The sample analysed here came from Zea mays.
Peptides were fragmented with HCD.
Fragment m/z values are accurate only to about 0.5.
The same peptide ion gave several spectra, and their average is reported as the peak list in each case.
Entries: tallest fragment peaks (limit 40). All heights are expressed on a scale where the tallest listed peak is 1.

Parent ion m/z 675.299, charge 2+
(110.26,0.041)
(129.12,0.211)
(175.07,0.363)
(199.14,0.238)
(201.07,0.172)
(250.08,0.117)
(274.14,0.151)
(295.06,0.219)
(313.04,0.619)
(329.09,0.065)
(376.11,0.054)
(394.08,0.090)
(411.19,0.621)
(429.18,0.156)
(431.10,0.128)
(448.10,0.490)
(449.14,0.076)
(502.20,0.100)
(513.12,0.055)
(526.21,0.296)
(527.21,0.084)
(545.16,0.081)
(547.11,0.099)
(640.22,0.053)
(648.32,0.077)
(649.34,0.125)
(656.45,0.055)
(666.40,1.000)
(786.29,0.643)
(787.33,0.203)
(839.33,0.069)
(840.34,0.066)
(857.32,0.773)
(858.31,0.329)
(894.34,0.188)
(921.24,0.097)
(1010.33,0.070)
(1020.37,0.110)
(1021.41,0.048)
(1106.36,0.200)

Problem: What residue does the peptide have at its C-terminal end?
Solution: It is arginine (R).

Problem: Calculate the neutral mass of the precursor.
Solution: A neutral mass of 1348.583 Da follows from (m/z − 1.00728) × 2.

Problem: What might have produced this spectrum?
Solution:
  QSNYAEMDHVR 0.99

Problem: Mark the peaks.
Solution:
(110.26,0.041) unknown
(129.12,0.211) unknown
(175.07,0.363) y1
(199.14,0.238) b2-NH3
(201.07,0.172) unknown
(250.08,0.117) unknown
(274.14,0.151) y2
(295.06,0.219) unknown
(313.04,0.619) b3-NH3
(329.09,0.065) y5²⁺
(376.11,0.054) unknown
(394.08,0.090) y3-NH3 or y6²⁺
(411.19,0.621) y3
(429.18,0.156) y7²⁺
(431.10,0.128) unknown
(448.10,0.490) unknown
(449.14,0.076) unknown
(502.20,0.100) unknown
(513.12,0.055) unknown
(526.21,0.296) y4
(527.21,0.084) y4 iso1
(545.16,0.081) unknown
(547.11,0.099) b5-NH3
(640.22,0.053) y5-NH3
(648.32,0.077) unknown
(649.34,0.125) unknown
(656.45,0.055) unknown
(666.40,1.000) prec-H2O²⁺
(786.29,0.643) y6
(787.33,0.203) y6 iso1
(839.33,0.069) y7-H2O
(840.34,0.066) unknown
(857.32,0.773) y7
(858.31,0.329) y7 iso1
(894.34,0.188) unknown
(921.24,0.097) b8-H2O
(1010.33,0.070) unknown
(1020.37,0.110) y8
(1021.41,0.048) y8 iso1
(1106.36,0.200) unknown

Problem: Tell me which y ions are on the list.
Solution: y1, y2, y3, y4, y5, y6, y7 and y8.